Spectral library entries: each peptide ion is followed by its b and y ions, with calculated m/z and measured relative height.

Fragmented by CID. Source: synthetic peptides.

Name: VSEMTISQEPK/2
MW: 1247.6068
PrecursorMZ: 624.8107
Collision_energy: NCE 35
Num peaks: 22
187.11 2 b2
244.17 21 y2
316.15 10 b3
373.21 14 y3
401.72 2 y7++
447.19 13 b4
467.24 1 y8++
501.27 21 y4
531.76 16 y9++
548.24 10 b5
575.28 12 y10++
588.30 100 y5
661.32 23 b6
701.38 44 y6
748.35 5 b7
802.43 57 y7
876.41 13 b8
933.47 31 y8
1005.46 19 b9
1062.51 18 y9
1102.51 2 b10
1149.55 5 y10

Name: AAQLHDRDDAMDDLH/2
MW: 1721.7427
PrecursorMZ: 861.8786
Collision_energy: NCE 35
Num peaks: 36
269.16 8 y2
271.14 1 b3
384.19 11 y3
384.22 11 b4
454.22 1 b8++
499.21 7 y4
511.74 3 b9++
521.28 4 b5
544.23 1 y9++
547.25 5 b10++
601.74 1 y10++
612.77 5 b11++
630.26 5 y5
636.31 17 b6
670.27 14 y11++
670.29 14 b12++
701.29 28 y6
726.81 8 y12++
727.80 100 b13++
784.34 56 b14++
790.84 5 y13++
792.41 5 b7
816.32 16 y7
826.36 3 y14++
907.44 20 b8
931.35 3 y8
1022.47 50 b9
1087.45 22 y9
1093.50 12 b10
1202.47 7 y10
1224.54 16 b11
1339.53 40 y11
1339.57 40 b12
1452.62 2 y12
1454.60 60 b13
1567.68 61 b14

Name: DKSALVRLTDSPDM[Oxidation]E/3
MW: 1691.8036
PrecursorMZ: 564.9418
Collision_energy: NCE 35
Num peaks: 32
244.13 1 b2
258.14 1 b5++
295.10 11 y2
331.16 1 b3
385.73 11 b7++
402.20 1 b4
410.12 2 y3
442.27 5 b8++
492.80 9 b9++
507.18 26 y4
515.28 3 b5
540.24 2 y9++
550.31 21 b10++
589.77 1 y10++
593.82 83 b11++
594.21 75 y5
614.35 1 b6
642.35 9 b12++
646.31 1 y11++
681.83 1 y12++
699.86 60 b13++
709.23 4 y6
725.35 3 y13++
770.45 3 b7
773.38 100 b14++
789.40 1 y14++
810.28 2 y7
883.54 1 b8
923.37 2 y8
984.58 1 b9
1099.61 1 b10
1186.64 1 b11

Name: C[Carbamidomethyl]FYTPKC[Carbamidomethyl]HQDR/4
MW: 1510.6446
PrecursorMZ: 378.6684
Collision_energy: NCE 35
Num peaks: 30
175.12 15 y1
209.61 15 y3++
239.10 1 y5+++
278.14 4 y4++
290.15 22 y2
308.11 15 b2
314.15 38 y7+++
347.83 63 y8+++
358.15 15 y5++
365.49 28 b8+++
399.19 1 b6++
402.19 100 y9+++
408.18 15 b9+++
418.20 50 y3
422.20 17 y6++
451.21 73 y10+++
470.72 81 y7++
471.17 76 b3
479.20 1 b7++
521.25 32 y8++
547.73 13 b8++
555.26 6 y4
572.22 4 b4
602.78 8 y9++
669.27 1 b5
669.27 1 b10++
715.29 4 y5
843.39 1 y6
940.44 1 y7
957.40 1 b7

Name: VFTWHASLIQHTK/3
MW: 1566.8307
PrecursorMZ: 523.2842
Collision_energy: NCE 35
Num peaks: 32
147.11 1 y1
247.14 16 b2
248.16 4 y2
313.68 2 y5++
336.17 1 b5++
348.19 3 b3
370.23 1 y6++
371.69 1 b6++
385.22 2 y3
413.74 2 y7++
415.20 1 b7++
449.26 5 y8++
471.75 1 b8++
513.28 7 y4
517.79 93 y9++
528.29 1 b9++
534.27 1 b4
592.32 1 b10++
610.83 7 y10++
626.36 5 y5
661.35 100 y11++
671.33 1 b5
711.37 1 b12++
739.45 2 y6
742.37 1 b6
826.48 3 y7
829.40 1 b7
897.52 2 y8
942.48 1 b8
1034.57 1 y9
1055.57 1 b9
1183.63 1 b10

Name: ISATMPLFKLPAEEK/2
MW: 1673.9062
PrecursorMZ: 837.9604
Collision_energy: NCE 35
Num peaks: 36
272.16 1 b3
276.16 3 y2
373.21 7 b4
405.20 1 y3
407.74 1 y7++
476.24 3 y4
481.27 1 y8++
495.28 1 b9++
504.25 4 b5
573.29 20 y5
586.34 15 y10++
600.35 1 b11++
601.30 1 b6
651.86 9 y11++
686.37 11 y6
700.39 1 b13++
702.38 7 y12++
714.39 1 b7
737.90 12 y13++
764.91 2 b14++
781.42 13 y14++
814.47 11 y7
861.45 2 b8
961.54 9 y8
989.55 4 b9
1074.62 4 y9
1102.63 19 b10
1171.67 100 y10
1199.69 1 b11
1270.72 3 b12
1302.71 8 y11
1399.77 9 b13
1403.76 2 y12
1474.80 1 y13
1528.81 5 b14
1561.83 1 y14

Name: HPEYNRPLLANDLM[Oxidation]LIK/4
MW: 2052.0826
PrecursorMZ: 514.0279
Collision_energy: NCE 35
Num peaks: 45
147.11 3 y1
187.14 1 y3++
235.12 3 b2
260.20 10 y2
266.46 1 b6+++
317.20 8 y5++
321.14 1 b5++
336.51 1 b8+++
364.16 4 b3
373.28 15 y3
374.20 11 b9+++
374.72 11 y6++
397.88 12 b10+++
399.19 3 b6++
431.74 20 y7++
435.89 6 b11+++
447.71 1 b7++
467.26 4 y8++
471.61 1 y12+++
474.24 32 b12+++
504.26 29 b8++
520.32 34 y4
527.22 1 b4
560.80 100 b9++
560.94 100 b14+++
580.34 1 y10++
596.32 55 b10++
598.64 34 b15+++
607.00 1 y15+++
628.87 1 y11++
633.40 23 y5
636.33 68 b16+++
639.35 2 y16+++
641.27 1 b5
653.34 19 b11++
710.85 100 b12++
748.43 18 y6
767.39 7 b13++
797.37 1 b6
840.91 25 b14++
845.47 1 y14++
862.47 6 y7
897.45 28 b15++
933.51 1 y8
1420.70 1 b12

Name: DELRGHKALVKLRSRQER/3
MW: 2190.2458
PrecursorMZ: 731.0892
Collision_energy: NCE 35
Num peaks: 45
245.08 2 b2
286.15 3 b5++
294.66 1 y4++
304.16 2 y2
338.18 1 y5++
358.16 1 b3
416.23 1 y6++
418.72 2 b7++
432.22 3 y3
454.24 2 b8++
510.78 2 b9++
514.26 7 b4
560.32 5 b10++
571.28 3 b5
586.35 3 y9++
588.32 4 y4
624.36 10 b11++
642.90 1 y10++
675.35 9 y5
708.34 8 b6
742.46 2 y12++
758.96 5 b13++
802.47 6 b14++
810.99 4 y13++
831.45 12 y6
836.44 3 b7
839.50 17 y14++
880.52 6 b15++
907.47 2 b8
917.55 5 y15++
944.54 48 y7
944.55 48 b16++
974.10 1 y16++
1009.07 100 b17++
1020.56 2 b9
1038.62 1 y17++
1072.63 1 y8
1119.63 1 b10
1247.72 1 b11
1284.79 1 y10
1355.82 1 y11
1360.81 1 b12
1516.91 1 b13
1603.94 1 b14
1620.98 1 y13

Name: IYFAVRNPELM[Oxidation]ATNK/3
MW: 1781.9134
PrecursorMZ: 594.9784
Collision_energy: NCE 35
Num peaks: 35
217.12 1 y4++
261.16 1 y2
277.15 9 b2
290.64 1 y5++
347.18 1 y6++
362.20 1 y3
375.72 1 b6++
424.22 2 b3
432.74 1 b7++
433.24 1 y4
460.23 4 y8++
481.27 1 b8++
495.26 2 b4
517.25 1 y9++
545.79 3 b9++
580.28 3 y5
602.33 1 b10++
644.84 9 y11++
675.85 1 b11++
680.36 9 y12++
693.36 3 y6
711.37 1 b12++
750.43 1 b6
753.89 100 y13++
761.89 1 b13++
818.91 1 b14++
822.40 1 y7
835.42 8 y14++
864.47 2 b7
919.46 1 y8
961.53 1 b8
1033.50 1 y9
1090.57 1 b9
1189.60 1 y10
1350.69 1 b11

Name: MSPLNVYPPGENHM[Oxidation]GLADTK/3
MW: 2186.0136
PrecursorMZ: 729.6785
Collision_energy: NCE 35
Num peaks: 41
219.08 1 b2
248.16 9 y2
274.16 1 y5++
316.13 1 b3
363.19 1 y3
376.19 1 y7++
429.22 5 b4
434.22 1 y4
444.72 1 y8++
501.74 1 y9++
543.26 4 b5
547.31 1 y5
566.26 1 y10++
594.77 1 y11++
604.33 2 y6
642.33 20 b6
643.30 11 y12++
691.82 87 y13++
718.84 3 b13++
751.37 1 y7
773.35 100 y14++
792.35 2 b14++
805.39 12 b7
820.86 1 b15++
822.89 23 y15++
877.41 1 b16++
879.91 49 y16++
888.42 2 y8
902.44 1 b8
912.92 2 b17++
936.45 9 y17++
970.44 16 b18++
999.50 1 b9
1002.47 1 y9
1020.96 3 b19++
1028.49 7 y19++
1131.51 1 y10
1188.53 1 y11
1285.58 1 y12
1299.60 1 b12
1382.64 1 y13